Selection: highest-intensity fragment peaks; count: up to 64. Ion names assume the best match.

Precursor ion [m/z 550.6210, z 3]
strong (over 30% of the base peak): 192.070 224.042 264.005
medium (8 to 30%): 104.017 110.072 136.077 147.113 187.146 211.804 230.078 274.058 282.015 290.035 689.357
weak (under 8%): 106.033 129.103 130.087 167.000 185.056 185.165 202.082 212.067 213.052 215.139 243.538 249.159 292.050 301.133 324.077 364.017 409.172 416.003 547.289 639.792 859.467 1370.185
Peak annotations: y1 +K (147.113), y8 (859.467), y10²⁺ +YA (547.289), b2 +DN (230.078), y1-H2O (129.103), y1-NH3 (130.087), b2-H2O (212.067), b2-NH3 (213.052), a2 (202.082), immonium Y (136.077)
Peptide call: DNLTLYANAVNKADK
Match confidence: strong
Close rivals: none
PTMs: none
Formula: C71H116N20O25
Share of listed intensity explained: 18%
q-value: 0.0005
Protein: Probable siderophore-binding lipoprotein YfiY (yfiY, O31567)
Order not fixed by the main ion series: D1-N2, L3-L5, Y6-A7, N8-D14

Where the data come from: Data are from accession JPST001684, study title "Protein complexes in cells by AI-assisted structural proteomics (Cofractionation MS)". Sample source (organism): Bacillus subtilis subsp. subtilis str. 168. enzyme=trypsin. Instrument for these spectra: Q Exactive.